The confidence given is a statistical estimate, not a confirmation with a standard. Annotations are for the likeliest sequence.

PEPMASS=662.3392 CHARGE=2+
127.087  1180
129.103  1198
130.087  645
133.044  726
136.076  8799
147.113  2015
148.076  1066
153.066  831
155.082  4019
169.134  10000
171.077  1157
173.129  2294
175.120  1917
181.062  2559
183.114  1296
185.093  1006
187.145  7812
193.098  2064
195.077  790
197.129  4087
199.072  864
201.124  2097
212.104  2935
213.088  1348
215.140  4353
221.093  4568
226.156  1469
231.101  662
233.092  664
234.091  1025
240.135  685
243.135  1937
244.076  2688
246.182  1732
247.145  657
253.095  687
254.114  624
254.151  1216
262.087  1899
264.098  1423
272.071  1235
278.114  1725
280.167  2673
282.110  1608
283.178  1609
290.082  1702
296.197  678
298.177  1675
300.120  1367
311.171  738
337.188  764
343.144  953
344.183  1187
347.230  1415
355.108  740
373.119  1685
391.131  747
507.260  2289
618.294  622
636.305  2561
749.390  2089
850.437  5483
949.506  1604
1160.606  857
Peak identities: 147.113: y1 +K, 246.182: y2 +V, 347.230: y3 +T, 507.260: y4 +C[Carbamidomethyl], 636.305: y5 +E, 749.390: y6 +I, 850.437: y7 +T, 949.506: y8 +V, 1160.606: y11 +GGP, 221.093: b2 +YG, 278.114: b3 +G, 129.103: y1-H2O, 130.087: y1-NH3, 618.294: y5-H2O, 193.098: a2, 212.104: internal GGP, 254.151: internal GPV, 280.167: internal PVT-H2O, 298.177: internal PVT, 311.171: internal GGPV, 344.183: internal TIE, 373.119: internal EC[Carbamidomethyl]T-H2O, 391.131: internal EC[Carbamidomethyl]T, 133.044: C(cam) immonium, 136.076: Y immonium
Best match: YGGPVTIEC[Carbamidomethyl]TVK
Confidence: high
Modifications: carbamidomethylation on C9 | Precursor error: +7.4 ppm | Share of listed intensity explained: 42% | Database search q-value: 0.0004 | Source protein: Collagen, type VI, alpha (MGAL_10B022863, A0A8B6H779) | Organism: Mytilus galloprovincialis | Precursor neutral mass: 1322.664 Da | Order not shown by the fragments: none

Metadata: Sample organism: Mytilus galloprovincialis. The sample: material: digestive gland. Digestion protease: trypsin. The experiment used LTQ Orbitrap Velos as its mass spectrometer.